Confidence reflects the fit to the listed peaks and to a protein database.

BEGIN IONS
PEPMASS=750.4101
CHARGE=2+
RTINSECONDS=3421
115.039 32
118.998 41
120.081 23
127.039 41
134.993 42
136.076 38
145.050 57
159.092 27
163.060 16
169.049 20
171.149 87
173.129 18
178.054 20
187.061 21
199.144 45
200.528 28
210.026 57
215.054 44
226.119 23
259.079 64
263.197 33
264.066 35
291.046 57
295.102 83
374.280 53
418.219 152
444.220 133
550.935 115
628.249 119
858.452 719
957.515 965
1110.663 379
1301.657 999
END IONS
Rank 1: VVTGWVNNLVWGR (0.90)
Modified residues: none; Monoisotopic mass: 1498.8045 Da; Explained intensity: 68%; Backbone bonds with an ion: 4 of 12; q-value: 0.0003; Precursor neutral mass: 1498.806 Da; Order not shown by the fragments: T3-W5, N7-V10, W11-R13
Fragment ions: y11 1301.657; y8 957.515; y7 858.452; y3 418.219; int VTGW 444.220; a2 171.149; b2 199.144; imm W 159.092

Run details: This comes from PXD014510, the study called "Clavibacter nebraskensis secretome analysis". The biological material was derived from Clavibacter nebraskensis NCPPB 2581. Cells removed by centrifugation and filtration; filtrate concentrated (10 kDa), TCA-acetone precipitation, reduction, alkylation, dialysis, trypsin digestion, C18 desalting; nanoLC (C18, 120 min gradient) Q Exactive. Experimental condition: material: bacterial secretome; strain: DOAB232 (weakly aggressive); medium: tomato xylem sap (non-host). Protein cleavage by trypsin. Acquired on Q Exactive.